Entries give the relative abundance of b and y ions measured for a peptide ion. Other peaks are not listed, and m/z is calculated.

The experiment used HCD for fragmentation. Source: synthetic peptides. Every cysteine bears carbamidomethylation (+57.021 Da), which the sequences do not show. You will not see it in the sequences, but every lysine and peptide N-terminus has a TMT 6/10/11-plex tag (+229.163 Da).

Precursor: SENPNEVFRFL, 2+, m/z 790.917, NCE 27
<pre>
279.170 , 100 = y2
317.202 , 160 = b1
446.245 , 559 = b2
560.288 , 500 = b3
651.836 , 999 = b9^2+
681.408 , 270 = y5
900.426 , 430 = b6
999.494 , 210 = b7
1021.547 , 400 = y8
1135.589 , 240 = y9
1264.632 , 140 = y10
</pre>

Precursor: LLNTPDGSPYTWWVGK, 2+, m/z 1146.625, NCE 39
<pre>
343.254 , 949 = b1
376.276 , 330 = y1
433.297 , 999 = y2
456.338 , 579 = b2
532.366 , 549 = y3
570.381 , 849 = b3
671.429 , 509 = b4
718.445 , 599 = y4
883.509 , 420 = b6
904.524 , 240 = y5
940.530 , 110 = b7
1005.572 , 150 = y6
1027.562 , 380 = b8
1265.688 , 230 = y8
1287.678 , 80 = b10
1352.720 , 60 = y9
1388.726 , 90 = b11
1409.741 , 140 = y10
1621.821 , 80 = y12
</pre>

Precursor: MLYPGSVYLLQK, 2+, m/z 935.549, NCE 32
<pre>
361.211 , 470 = b1
376.276 , 250 = y1
474.295 , 789 = b2
504.334 , 260 = y2
617.418 , 220 = y3
637.358 , 999 = b3
698.906 , 30 = y10^2+
730.502 , 130 = y4
734.411 , 20 = b4
791.432 , 40 = b5
878.464 , 80 = b6
893.566 , 190 = y5
977.533 , 110 = b7
992.634 , 60 = y6
1079.666 , 50 = y7
1136.688 , 70 = y8
1140.596 , 100 = b8
1233.740 , 889 = y9
1253.680 , 100 = b9
1366.764 , 70 = b10
1396.804 , 210 = y10
1494.823 , 40 = b11
1509.888 , 100 = y11
</pre>